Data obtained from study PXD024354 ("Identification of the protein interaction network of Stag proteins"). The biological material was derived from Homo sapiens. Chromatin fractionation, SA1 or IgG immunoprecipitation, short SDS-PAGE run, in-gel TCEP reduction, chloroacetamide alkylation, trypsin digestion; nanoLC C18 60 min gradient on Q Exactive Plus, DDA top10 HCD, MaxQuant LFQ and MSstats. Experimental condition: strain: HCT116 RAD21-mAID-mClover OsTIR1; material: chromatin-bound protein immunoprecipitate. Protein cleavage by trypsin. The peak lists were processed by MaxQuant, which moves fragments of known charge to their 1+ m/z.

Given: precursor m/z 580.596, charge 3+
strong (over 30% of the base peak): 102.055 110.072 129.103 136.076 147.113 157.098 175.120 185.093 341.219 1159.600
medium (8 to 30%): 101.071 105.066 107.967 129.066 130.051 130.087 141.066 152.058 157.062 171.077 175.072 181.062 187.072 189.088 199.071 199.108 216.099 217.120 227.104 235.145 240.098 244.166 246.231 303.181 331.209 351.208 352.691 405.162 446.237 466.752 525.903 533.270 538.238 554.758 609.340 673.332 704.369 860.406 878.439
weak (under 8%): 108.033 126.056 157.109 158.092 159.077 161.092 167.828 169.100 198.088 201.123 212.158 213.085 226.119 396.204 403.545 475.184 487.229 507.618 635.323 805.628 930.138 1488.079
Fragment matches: 147.113 [y1] | 244.166 [y2] | 341.219 [y3] | 704.369 [y6] | 352.691 [y6^2+] | 396.204 [y7^2+] | 878.439 [y8] | 185.093 [b2] | 129.103 [y1-18] | 130.087 [y1-17] | 157.098 [a2] | 405.162 [int. SSTE] | 102.055 [immonium E] | 110.072 [immonium H]
Peptide call: SPEGSSSTESSPEHPPK
Confidence: confident, 99%
PTMs: none; Intensity explained: 41%; Protein: Serine/arginine repetitive matrix protein 2 (SRRM2, Q9UQ35); Position in protein: 1648-1664